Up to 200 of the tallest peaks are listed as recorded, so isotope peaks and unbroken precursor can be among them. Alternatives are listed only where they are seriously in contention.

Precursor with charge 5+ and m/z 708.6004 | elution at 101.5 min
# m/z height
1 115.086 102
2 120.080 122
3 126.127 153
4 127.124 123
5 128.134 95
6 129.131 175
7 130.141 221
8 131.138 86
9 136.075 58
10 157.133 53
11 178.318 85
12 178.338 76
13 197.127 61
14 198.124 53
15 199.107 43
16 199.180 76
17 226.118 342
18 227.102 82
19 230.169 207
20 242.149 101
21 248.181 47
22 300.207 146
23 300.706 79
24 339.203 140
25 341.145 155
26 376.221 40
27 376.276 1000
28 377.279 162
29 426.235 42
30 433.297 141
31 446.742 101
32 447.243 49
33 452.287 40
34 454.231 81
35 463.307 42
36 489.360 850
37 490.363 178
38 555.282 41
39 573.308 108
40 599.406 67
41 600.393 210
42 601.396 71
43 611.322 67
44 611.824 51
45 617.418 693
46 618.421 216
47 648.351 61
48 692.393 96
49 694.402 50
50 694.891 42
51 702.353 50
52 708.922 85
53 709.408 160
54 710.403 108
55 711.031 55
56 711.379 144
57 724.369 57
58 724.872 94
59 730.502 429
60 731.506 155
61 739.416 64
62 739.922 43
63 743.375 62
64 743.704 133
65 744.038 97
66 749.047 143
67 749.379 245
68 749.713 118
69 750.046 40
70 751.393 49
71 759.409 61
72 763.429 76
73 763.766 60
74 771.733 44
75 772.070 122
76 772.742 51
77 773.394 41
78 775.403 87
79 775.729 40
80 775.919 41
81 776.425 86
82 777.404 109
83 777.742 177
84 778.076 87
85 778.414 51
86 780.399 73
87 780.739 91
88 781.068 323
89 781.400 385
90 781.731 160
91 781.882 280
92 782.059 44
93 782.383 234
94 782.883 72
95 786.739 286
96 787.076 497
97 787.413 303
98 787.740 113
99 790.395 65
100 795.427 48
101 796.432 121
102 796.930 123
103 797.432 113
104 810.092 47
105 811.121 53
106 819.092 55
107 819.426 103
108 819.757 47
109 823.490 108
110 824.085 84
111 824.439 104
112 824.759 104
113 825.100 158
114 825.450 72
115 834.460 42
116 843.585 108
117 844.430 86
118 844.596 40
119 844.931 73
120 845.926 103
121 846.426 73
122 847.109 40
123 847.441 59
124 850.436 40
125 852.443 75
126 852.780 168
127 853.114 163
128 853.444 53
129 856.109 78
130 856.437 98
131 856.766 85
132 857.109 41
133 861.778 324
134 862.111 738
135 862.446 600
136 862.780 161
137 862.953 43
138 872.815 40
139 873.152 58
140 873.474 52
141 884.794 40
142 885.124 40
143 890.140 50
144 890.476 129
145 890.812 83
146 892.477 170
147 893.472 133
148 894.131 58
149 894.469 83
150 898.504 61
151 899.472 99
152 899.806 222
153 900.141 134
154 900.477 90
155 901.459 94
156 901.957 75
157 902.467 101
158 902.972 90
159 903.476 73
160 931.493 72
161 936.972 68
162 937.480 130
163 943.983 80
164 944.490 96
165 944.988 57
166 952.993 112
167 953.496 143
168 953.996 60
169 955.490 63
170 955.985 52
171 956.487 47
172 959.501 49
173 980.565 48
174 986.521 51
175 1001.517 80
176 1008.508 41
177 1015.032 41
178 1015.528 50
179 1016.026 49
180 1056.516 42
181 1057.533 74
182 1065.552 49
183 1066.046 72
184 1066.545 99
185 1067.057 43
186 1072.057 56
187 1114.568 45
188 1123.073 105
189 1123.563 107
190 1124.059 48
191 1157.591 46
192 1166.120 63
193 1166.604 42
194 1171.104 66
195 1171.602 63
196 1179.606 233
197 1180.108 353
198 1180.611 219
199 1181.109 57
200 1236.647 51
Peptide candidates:
- DLDELSRYPEDK[TMT6plex]ITPENLPQILLQLK[TMT6plex]	0.99
Molecular formula: C154[13C]8H266N36[15N]2O49
Calculated monoisotopic mass: 3537.9700 Da
Share of listed intensity explained: 52%
Bond coverage: 14 of 25
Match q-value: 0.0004
Source protein: Matrin-3 (MATR3, P43243)
Taxon: Homo sapiens
Measured neutral mass: 3537.966 Da
Order not shown by the fragments: D1-K12
Fragment annotation: y1 at 376.276, y2 at 489.360, y3 at 617.418, y4 at 730.502, y5 at 843.585, b12^2 at 845.926, b13^2 at 902.467, b14^2 at 952.993, b15^2 at 1001.517, b16^2 at 1066.046, b16^3 at 711.031, b17^2 at 1123.073, b17^3 at 749.047, b18^2 at 1179.606, b18^3 at 786.739, b19^3 at 819.092, b20^3 at 861.778, b21^3 at 899.472, y3-18 at 599.406, y3-17 at 600.393, b14-18^2 at 943.983, b16-17^2 at 1057.533, b18-17^2 at 1171.104, internal LPQ at 339.203, internal PEN at 341.145, internal LPQI at 452.287, internal PENL at 454.231, immonium Y at 136.075, intact tag at 230.169, reporter ion at 126.127, reporter ion at 127.124, reporter ion at 128.134, reporter ion at 129.131, reporter ion at 130.141, reporter ion at 131.138, y1 M+1 at 377.279, y2 M+1 at 490.363, y3-17 M+1 at 601.396, y3 M+1 at 618.421, y4 M+1 at 731.506, b17^3 M+1 at 749.379, b17^3 M+2 at 749.713, b17^3 M+3 at 750.046, b18^3 M+1 at 787.076, b18^3 M+2 at 787.413, b19^3 M+1 at 819.426, b19^3 M+2 at 819.757, y5 M+1 at 844.596, b12^2 M+1 at 846.426, b20^3 M+1 at 862.111, b20^3 M+2 at 862.446, b20^3 M+3 at 862.780, b21^3 M+1 at 899.806, b21^3 M+2 at 900.141, b21^3 M+3 at 900.477, b13^2 M+1 at 902.972, b13^2 M+2 at 903.476, b14-18^2 M+1 at 944.490, b14-18^2 M+2 at 944.988, b14^2 M+1 at 953.496, b14^2 M+2 at 953.996, b16^2 M+1 at 1066.545, b18-17^2 M+1 at 1171.602, b18^2 M+1 at 1180.108, b18^2 M+2 at 1180.611, b18^2 M+3 at 1181.109

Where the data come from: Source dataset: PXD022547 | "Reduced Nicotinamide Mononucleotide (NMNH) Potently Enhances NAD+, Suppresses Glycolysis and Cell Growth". Taxonomy: Homo sapiens. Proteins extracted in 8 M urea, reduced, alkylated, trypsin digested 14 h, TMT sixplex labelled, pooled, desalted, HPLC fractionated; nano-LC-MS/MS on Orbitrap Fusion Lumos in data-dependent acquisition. The sample: material: cultured cells. Digestion of the proteins employed trypsin. Acquisition: HCD on Orbitrap Fusion Lumos.